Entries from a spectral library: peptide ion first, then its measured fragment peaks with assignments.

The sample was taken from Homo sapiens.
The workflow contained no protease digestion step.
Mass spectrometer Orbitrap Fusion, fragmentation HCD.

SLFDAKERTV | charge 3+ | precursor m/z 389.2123
84.081 6 imm(K-NH3)
86.096 15 imm(L/I)
87.055 4
103.054 1
120.081 36 imm(F)
126.091 1
128.107 4
129.102 17
136.076 2
155.118 2
159.076 2
173.128 71 a2
191.118 2
200.139 2 internal AK
201.123 12 b2
217.097 5
219.134 2 y2
226.118 1
233.165 2
235.108 5 internal FD-CO
251.114 1
263.103 7 internal FD
269.124 1
276.166 1
302.674 2
308.177 2 y5-NH3(2+)
316.690 4 y5(2+)
352.208 22 y6(2+)
375.235 5 y3
405.209 3
409.722 8 y7(2+)
433.722 3
463.219 2 b4
474.251 2 b8(2+)
483.256 100 y8(2+)
485.283 1 internal AKER
486.267 2 y4-H2O
504.277 19 y4
533.304 2
539.798 10 y9(2+)
604.341 3
632.372 10 y5
703.409 16 y6
719.368 2
800.424 1 y7-H2O
801.414 1 y7-NH3
818.434 10 y7
Match probability: 99%

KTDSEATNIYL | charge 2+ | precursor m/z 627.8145
87.055 2 imm(N)
91.054 2
106.717 2
119.049 3
129.102 7
132.102 8 y1
136.075 78 imm(Y)
143.118 2
173.480 4
183.113 1
187.107 1
189.124 2
200.140 2
216.098 3 internal TN
217.082 1 internal TD
232.140 1
249.160 3
277.154 2 y2-H2O
278.139 2
287.135 2 internal ATN
295.165 50 y2
295.185 1
314.098 1
345.177 1 b3
358.166 3 b7-H2O(2+)
408.250 1 y3
413.240 2
415.188 3
424.192 2 b8(2+)
466.737 4
480.735 19 b9(2+)
504.193 1
535.221 1
539.756 2
543.241 1 b5-H2O
546.007 1
548.270 7
553.262 3 b10-H2O(2+)
561.251 6 b5
562.267 33 b10(2+)
609.807 1
610.299 1
614.279 2 b6-H2O
618.810 6 prec-H2O(2+)
619.305 6 prec-NH3(2+)
623.341 2 y5
632.289 7 b6
694.381 1 y6
715.326 6 b7-H2O
733.335 6 b7
812.341 3
829.369 4 b8-H2O
830.353 7 b8-NH3
846.391 2
847.378 37 b8
922.402 2
925.423 2
932.466 6 a9
942.451 7 b9-H2O
943.441 6 b9-NH3
944.433 1
960.462 100 b9
995.433 2
1123.526 12 b10
Match probability: 99%

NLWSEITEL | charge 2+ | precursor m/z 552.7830
84.044 20 imm(E-H2O)
86.096 100 imm(L/I)
88.039 3
102.055 32 imm(E)
130.050 4
130.065 7
132.102 79 y1
141.102 3
155.118 6
159.092 41 imm(W)
173.482 3
183.113 8
185.092 3
197.129 22 internal IT-H2O
200.139 49 a2
203.103 15 internal TE-CO
213.087 6 internal TE-H2O
215.139 5 internal IT
217.082 6 internal SE
225.123 4
228.134 26 b2
231.098 23 internal TE
242.150 4
243.134 54 y2-H2O
256.108 4 internal WS-H2O
261.145 17 y2
274.119 4 internal WS
326.171 4
344.182 7 y3-H2O
357.214 4
362.192 28 y3
369.192 3
385.151 10 internal WSE-H2O
403.161 6 internal WSE
413.203 3
413.709 9
414.214 31 b3
426.199 3
475.276 6 y4
478.230 28
483.234 3 b4-H2O
487.234 4
498.235 3
501.246 7 b4
516.245 4 internal LWSE
543.778 5 prec-H2O(2+)
599.282 4
612.278 16 b5-H2O
613.273 4
630.288 15 b5
691.352 4 y6
715.376 4 a6
725.362 5 b6-H2O
726.349 5 b6-NH3
743.371 34 b6
809.383 4
826.408 15 b7-H2O
827.400 10 b7-NH3
844.420 23 b7
859.417 3 y7-H2O
877.430 11 y7
938.428 4
955.451 24 b8-H2O
973.462 26 b8
Match probability: 99%

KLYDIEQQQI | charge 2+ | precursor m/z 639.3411
101.071 37 imm(Q)
102.055 9 imm(E)
129.066 22
129.102 36
132.102 17 y1
136.075 17 imm(Y)
146.092 8
187.144 9
195.113 6
197.128 24
197.165 10
201.123 9
239.114 12
240.098 53 internal EQ-H2O
242.150 41 y2-H2O
242.186 11 b2
243.134 41 y2-NH3
247.144 7
257.124 20 internal QQ
258.109 10 internal EQ
260.160 30 y2
279.098 9 internal YD
308.161 9
325.223 7
351.130 20
353.182 7
354.166 8
368.157 17
370.209 12 y3-H2O
371.192 14 y3-NH3
387.240 11 b3-H2O
388.220 15 y3
392.182 19 internal LYD
405.250 30 b3
419.193 8
474.271 16
499.251 5 y4-NH3
502.266 12 b4-H2O
509.764 14 b8(2+)
514.226 6 internal EQQQ
516.279 16 y4
518.277 16
520.277 34 b4
521.224 8 internal YDIE
559.796 9
565.281 12 b9-NH3(2+)
573.794 100 b9(2+)
605.366 15 a5
615.350 6 b5-H2O
627.310 7 y5-H2O
630.334 17 prec-H2O(2+)
630.829 54 prec-NH3(2+)
633.361 88 b5
645.320 22 y5
734.408 8 a6
744.393 6 b6-H2O
762.403 64 b6
779.429 8
872.450 7 b7-H2O
873.436 11 y7
890.462 53 b7
1001.494 9 b8-NH3
1018.520 67 b8
1146.578 18 b9
Match probability: 99%

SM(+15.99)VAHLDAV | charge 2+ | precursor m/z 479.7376
84.044 6
84.080 34
86.096 100 imm(L/I)
110.071 59 imm(H)
118.086 37 y1
120.080 5
124.039 6
129.102 48
136.039 12
143.081 9
143.117 7
154.049 46
157.133 10
159.076 6
171.076 7 b2-CH4SO
173.128 19
173.484 12
181.108 6
187.071 5
187.144 9
189.123 19 y2
200.037 12
201.123 9
209.103 14
218.048 8
235.074 31 b2
251.150 6
269.159 5
270.143 5 b3-CH4SO
308.171 18 internal VAH
322.188 8 internal AHL
334.143 7 b3
353.678 16
366.176 9 internal HLD
385.678 14 b7(2+)
389.196 14
406.871 9
407.202 7
421.197 31 b8(2+)
421.254 7 internal VAHL
437.214 9 internal AHLD
447.735 10 prec-CH4SO(2+)
456.731 7
457.228 12
470.730 16 prec-H2O(2+)
499.261 59
502.737 9
508.250 7
536.282 13 y5-H2O
542.239 7 b5
550.223 5
553.259 45
598.330 52
607.318 11 y6-H2O
609.800 24
625.330 10 y6
669.400 5
697.398 40
724.397 28 y7
770.347 24 b7
773.508 5
777.390 6 b8-CH4SO
822.519 7
841.384 45 b8
Match probability: 99%

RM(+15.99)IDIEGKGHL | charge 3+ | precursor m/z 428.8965
91.057 7
98.984 42
102.055 15 imm(E)
110.071 24 imm(H)
120.081 7
129.097 6
129.102 87
131.081 13
132.102 13 y1
136.076 5
149.045 5
159.076 9
163.121 8
167.055 23
167.093 6
173.484 20
195.088 17
195.120 9
201.123 6
208.953 22
223.119 5
226.155 23
240.145 7 b2-CH4SO
245.186 8
256.166 7
269.161 13 y2
304.143 10 b2
311.669 6 y6-H2O(2+)
318.922 25
325.222 8
326.182 15 y3
341.017 8
342.997 6
348.742 7
349.244 8
352.209 5
359.029 100
363.242 6
377.217 11 y7(2+)
380.204 5 internal GKGH
385.198 7
389.233 8 a3
396.271 10
407.564 29 prec-CH4SO(3+)
417.228 11 b3
423.227 7
423.559 8
438.307 6
447.100 6
451.232 11
463.242 9
468.257 71 b4-CH4SO
491.236 5
511.299 21 y5
531.294 6
532.256 54 b4
569.403 15
577.293 13 b10(2+)
581.341 9 b5-CH4SO
622.333 8 y6-H2O
640.342 17 y6
645.340 18 b5
698.500 6
753.424 5 y7
Match probability: 99%